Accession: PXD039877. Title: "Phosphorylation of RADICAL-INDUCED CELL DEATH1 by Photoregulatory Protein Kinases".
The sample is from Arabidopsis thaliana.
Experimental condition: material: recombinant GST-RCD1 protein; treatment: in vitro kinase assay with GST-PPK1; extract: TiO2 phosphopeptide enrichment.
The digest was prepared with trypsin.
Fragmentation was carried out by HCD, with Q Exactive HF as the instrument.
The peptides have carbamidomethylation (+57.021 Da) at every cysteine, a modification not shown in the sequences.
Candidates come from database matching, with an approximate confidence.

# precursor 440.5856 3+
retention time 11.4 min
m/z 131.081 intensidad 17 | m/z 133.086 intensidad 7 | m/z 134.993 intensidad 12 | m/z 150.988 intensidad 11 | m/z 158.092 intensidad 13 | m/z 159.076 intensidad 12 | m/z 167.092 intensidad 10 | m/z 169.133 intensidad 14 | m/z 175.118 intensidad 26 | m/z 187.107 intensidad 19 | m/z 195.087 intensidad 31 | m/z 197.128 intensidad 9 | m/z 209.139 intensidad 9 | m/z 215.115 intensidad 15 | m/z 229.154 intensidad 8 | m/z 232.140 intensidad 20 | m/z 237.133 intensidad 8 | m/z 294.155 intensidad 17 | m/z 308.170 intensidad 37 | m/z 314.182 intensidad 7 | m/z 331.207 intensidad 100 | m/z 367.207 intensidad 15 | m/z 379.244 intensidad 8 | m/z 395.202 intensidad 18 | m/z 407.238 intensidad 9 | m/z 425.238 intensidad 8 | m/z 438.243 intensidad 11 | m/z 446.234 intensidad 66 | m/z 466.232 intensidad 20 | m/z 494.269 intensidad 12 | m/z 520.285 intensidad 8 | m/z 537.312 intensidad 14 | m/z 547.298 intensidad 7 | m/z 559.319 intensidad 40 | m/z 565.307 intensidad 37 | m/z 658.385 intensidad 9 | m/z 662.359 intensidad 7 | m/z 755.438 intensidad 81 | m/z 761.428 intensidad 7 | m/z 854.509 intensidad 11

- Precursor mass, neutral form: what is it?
  Take the m/z, subtract 1.00728, multiply what remains by 3, and you get 1318.735 Da.

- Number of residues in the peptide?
  A total of 13 residues.

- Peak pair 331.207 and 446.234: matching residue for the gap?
  The separation is 115.027, consistent with aspartate (D) at residue mass 115.027.

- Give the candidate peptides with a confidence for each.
  ASLGHVPVLDVGR (0.99)

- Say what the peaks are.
  175.118 -> y1, 232.140 -> y2, 331.207 -> y3, 446.234 -> y4, 559.319 -> y5, 658.385 -> y6, 755.438 -> y7, 854.509 -> y8, 159.076 -> b2, 565.307 -> b6, 662.359 -> b7, 761.428 -> b8, 158.092 -> y1-NH3, 215.115 -> y2-NH3, 314.182 -> y3-NH3, 547.298 -> b6-H2O, 131.081 -> a2, 537.312 -> a6, 167.092 -> internal-GH-CO, 169.133 -> internal-VP-CO, 195.087 -> internal-GH, 197.128 -> internal-VP, 209.139 -> internal-HV-CO, 237.133 -> internal-HV, 294.155 -> internal-GHV, 308.170 -> internal-LGH, 395.202 -> internal-SLGH, 407.238 -> internal-LGHV, 425.238 -> internal-PVLD

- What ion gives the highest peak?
  m/z 331.207 corresponds to y3, i.e. the last 3 residues (VGR), charge 1+.